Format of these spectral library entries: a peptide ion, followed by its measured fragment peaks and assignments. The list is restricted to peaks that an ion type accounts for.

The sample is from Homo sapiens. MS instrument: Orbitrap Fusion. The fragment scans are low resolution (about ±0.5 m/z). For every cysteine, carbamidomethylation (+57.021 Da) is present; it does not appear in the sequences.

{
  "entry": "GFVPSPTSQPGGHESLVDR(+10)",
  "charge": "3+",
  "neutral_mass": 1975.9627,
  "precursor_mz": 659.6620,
  "mz_values": [177.06,185.10,201.06,205.04,286.18,300.13,304.18,399.12,488.14,497.32,538.93,594.24,599.29,603.25,697.04,728.35,733.38,745.22,788.92,837.46,979.39,1058.45,1076.48,1077.48,1291.53,1292.56],
  "intensity_values": [39,26,43,32,5,6,9,6,5,22,45,10,13,15,11,9,6,24,9,9,9,5,100,51,11,7],
  "ion": ["a2","y1","b4^2","b2","b3-H2O","y2","b3","y3","b5","y14^3","y10^2","y11-NH3^2 or y11-H2O^2","y5","y11^2","y13^2","y6","b15^2","y14^2","y15^2","y16^2","y9","y10-H2O","y10","y10 iso1","y12","y12 iso1"]
}
How sure: 0.99

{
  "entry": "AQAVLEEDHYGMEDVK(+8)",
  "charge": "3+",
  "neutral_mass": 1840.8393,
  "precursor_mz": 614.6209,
  "mz_values": [155.11,183.09,185.12,200.07,236.12,243.16,253.16,254.19,271.12,369.22,493.60,498.33,671.46,680.54,686.38,687.38,737.08,786.59,822.09,849.37,850.38,986.49,987.45,1101.50,1102.44,1230.51,1231.44,1341.49,1359.51,1360.55,1472.61],
  "intensity_values": [68,57,15,97,16,19,13,100,41,9,13,9,19,19,30,13,39,13,21,43,15,25,11,16,11,20,11,8,18,15,12],
  "ion": ["y1","b2-NH3","y3^2","b2","y2-H2O","a3","b3-H2O","y2","b3","y3","y8^2","y4","y11-H2O^2","y11^2","y6","y6 iso1","y12^2","y13^2","y14^2","y7","y7 iso1","y8","y8 iso1","y9","y9 iso1","y10","y10 iso1","y11-H2O","y11","y11 iso1","y12"]
}
How sure: 0.99

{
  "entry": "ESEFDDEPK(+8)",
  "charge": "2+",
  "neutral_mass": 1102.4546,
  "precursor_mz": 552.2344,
  "mz_values": [120.14,137.09,155.08,189.13,199.07,217.09,234.17,252.19,328.15,363.21,381.22,496.30,497.30,543.34,593.34,611.30,612.25,740.36,758.36,759.38,869.42,887.41,888.41,974.45],
  "intensity_values": [52,32,21,15,32,11,17,100,10,24,8,25,5,5,7,51,15,6,42,16,9,11,6,6],
  "ion": ["immonium F","y1-H2O","y1","a2","b2-H2O","b2","y2-H2O","y2","b3-H2O","y3-H2O","y3","y4","y4 iso1","parent-H2O^2","y5-H2O","y5","y5 iso1","y6-H2O","y6","y6 iso1","y7-H2O","y7","y7 iso1","y8"]
}
How sure: 0.99

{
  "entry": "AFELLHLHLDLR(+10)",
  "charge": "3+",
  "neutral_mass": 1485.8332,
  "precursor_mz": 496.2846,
  "mz_values": [185.11,191.06,201.06,219.11,298.22,332.27,348.14,413.23,457.34,513.77,526.30,527.23,570.46,626.04,635.11,663.38,664.36,776.38,777.35,913.52,914.49,1026.62],
  "intensity_values": [21,62,5,21,100,6,5,7,27,11,10,5,10,12,10,47,12,40,14,17,8,5],
  "ion": ["y1","a2","b2-H2O","b2","y2","y5^2","b3","y3","y7^2","y8^2","y4","y4 iso1","y9^2","y10-H2O^2","y10^2","y5","y5 iso1","y6","y6 iso1","y7","y7 iso1","y8"]
}
How sure: 0.99

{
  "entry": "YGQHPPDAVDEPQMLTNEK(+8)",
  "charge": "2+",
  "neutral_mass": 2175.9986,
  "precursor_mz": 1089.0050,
  "mz_values": [284.15,381.21,398.19,458.23,486.21,487.23,499.25,500.20,583.21,595.25,612.37,725.34,743.42,795.35,846.64,965.45,968.46,969.43,1097.51,1098.53,1209.47,1210.48,1212.49,1594.61,1595.69,1691.74],
  "intensity_values": [22,21,34,100,97,29,65,22,24,26,27,23,25,27,99,20,59,30,46,26,47,40,27,22,27,61],
  "ion": ["y2","y3-NH3","y3","a4","b4","b4 iso1","y4","y4 iso1","b5","y5-NH3","y5","y6-H2O","y6","b7","y15^2","b9","y8","y8 iso1","y9","y9 iso1","b11","b11 iso1","y10","y14","y14 iso1","y15"]
}
How sure: 0.95

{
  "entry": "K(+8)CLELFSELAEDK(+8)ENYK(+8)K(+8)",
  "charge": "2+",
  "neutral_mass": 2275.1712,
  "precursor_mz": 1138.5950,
  "mz_values": [274.14,291.23,297.25,382.19,454.33,539.37,568.36,624.39,652.42,679.30,697.35,799.48,800.44,833.44,948.56,993.71,1015.55,1061.76,1070.75,1077.57,1128.59,1129.88,1148.62,1149.56,1261.65,1262.59,1443.67,1477.69,1478.73,1624.74,1737.81],
  "intensity_values": [31,28,49,48,32,31,36,53,50,26,33,43,27,58,43,32,29,80,47,29,34,100,63,39,37,29,27,57,62,48,30],
  "ion": ["y2-NH3","y2","b2","a3","y3","b4","y4","a5","b5","y5-H2O","y5","b6","b6 iso1","y6","y7","b16^2","b8","b17^2 or y17-H2O^2","y17^2","y8","b9","parent-H2O^2","y9","y9 iso1","y10","y10 iso1","b12","y12","y12 iso1","y13","y14"]
}
How sure: 0.99